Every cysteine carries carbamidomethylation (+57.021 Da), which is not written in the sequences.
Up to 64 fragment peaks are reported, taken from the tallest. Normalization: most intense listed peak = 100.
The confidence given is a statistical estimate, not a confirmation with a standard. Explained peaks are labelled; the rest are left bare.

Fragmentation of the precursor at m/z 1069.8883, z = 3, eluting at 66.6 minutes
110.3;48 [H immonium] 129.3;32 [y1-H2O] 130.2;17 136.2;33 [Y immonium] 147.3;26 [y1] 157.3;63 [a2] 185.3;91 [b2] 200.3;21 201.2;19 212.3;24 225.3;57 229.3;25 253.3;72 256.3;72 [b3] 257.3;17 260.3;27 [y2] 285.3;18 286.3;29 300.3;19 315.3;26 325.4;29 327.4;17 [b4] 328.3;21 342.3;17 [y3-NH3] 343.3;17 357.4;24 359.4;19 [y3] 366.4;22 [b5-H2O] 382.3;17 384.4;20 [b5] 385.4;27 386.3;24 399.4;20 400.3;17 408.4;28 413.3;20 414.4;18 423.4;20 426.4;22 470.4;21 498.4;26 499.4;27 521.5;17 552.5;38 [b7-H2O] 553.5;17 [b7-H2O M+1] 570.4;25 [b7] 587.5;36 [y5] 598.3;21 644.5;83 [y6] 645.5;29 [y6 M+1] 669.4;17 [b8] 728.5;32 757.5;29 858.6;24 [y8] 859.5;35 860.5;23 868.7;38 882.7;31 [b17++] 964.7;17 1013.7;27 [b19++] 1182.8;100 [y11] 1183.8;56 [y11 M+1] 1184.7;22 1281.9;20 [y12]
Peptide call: ALAAGADVVHFDVMDNHYVPNLTIGPMVLK
Probability correct: 0.99
Modifications: none | Chemical formula: C145H227N37O41S2 | Monoisotopic mass: 3206.6257 Da | Mass error: +5.4 ppm | Backbone bonds with an ion: 15 of 29 | Protein match: Ribulose-phosphate 3-epimerase (rpe, P0AG09) | Residues: 25-54 | Precursor neutral mass: 3206.643 Da | Residues whose order the peaks leave open: A1-L2, A6-D7, V9-H17, P20-L22, T23-I24, P26-M27

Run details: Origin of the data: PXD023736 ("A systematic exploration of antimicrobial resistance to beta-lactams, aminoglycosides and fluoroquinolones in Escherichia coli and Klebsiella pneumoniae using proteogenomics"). The biological material was derived from Escherichia coli. Experimental condition: material: cell pellet; medium: Mueller-Hinton II broth; time: overnight culture. Digestion of the proteins employed trypsin. Which instrument and fragmentation? Orbitrap Fusion Lumos and HCD. Fragments were measured at unit resolution, so match them within 0.5 m/z.